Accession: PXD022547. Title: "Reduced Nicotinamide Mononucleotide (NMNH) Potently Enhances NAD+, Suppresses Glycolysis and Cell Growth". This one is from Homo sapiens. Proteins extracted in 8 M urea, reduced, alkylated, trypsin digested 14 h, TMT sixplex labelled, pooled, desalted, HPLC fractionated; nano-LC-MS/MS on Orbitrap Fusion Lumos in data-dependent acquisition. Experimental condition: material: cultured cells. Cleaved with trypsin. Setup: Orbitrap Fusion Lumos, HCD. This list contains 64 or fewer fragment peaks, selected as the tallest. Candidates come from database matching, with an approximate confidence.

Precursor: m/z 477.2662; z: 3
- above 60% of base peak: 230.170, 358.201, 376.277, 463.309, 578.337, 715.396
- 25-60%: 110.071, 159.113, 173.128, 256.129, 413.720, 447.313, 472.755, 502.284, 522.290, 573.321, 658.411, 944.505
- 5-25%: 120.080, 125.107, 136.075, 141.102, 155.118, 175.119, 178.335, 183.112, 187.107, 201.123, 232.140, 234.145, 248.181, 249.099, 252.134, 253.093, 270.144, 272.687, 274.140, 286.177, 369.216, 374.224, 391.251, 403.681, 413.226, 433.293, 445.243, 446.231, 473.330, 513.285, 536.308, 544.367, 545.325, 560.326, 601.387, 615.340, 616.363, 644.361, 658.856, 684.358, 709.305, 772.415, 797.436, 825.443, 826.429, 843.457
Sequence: LSSVVTQHDSK[TMT6plex]
Conf.: 0.99
Molecular formula: C58[13C]4H105N16[15N]O21 | Monoisotopic mass: 1428.7775 Da | Precursor mass error: -0.5 ppm | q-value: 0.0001 | Species: Homo sapiens | Residues whose order the peaks leave open: S3-V4
Assignments: imm(H) = 110.071, SV-CO internal = 159.113, a2 = 173.128, b2-H2O = 183.112, SV internal = 187.107, b2 = 201.123, intact tag = 230.170, HD internal = 253.093, SSV-H2O internal = 256.129, b3-H2O = 270.144, SSV internal = 274.140, SVV internal = 286.177, y4(2+) = 358.201, b4-H2O = 369.216, y1 = 376.277, y5-H2O(2+) = 413.226, y5-NH3(2+) = 413.720, y2 = 463.309, y6(2+) = 472.755, y7-H2O(2+) = 513.285, y7(2+) = 522.290, y3-H2O = 560.326, y3 = 578.337, y9(2+) = 615.340, y10(2+) = 658.856, b7 = 715.396, y5-H2O = 825.443, y5-NH3 = 826.429, y5 = 843.457, y6 = 944.505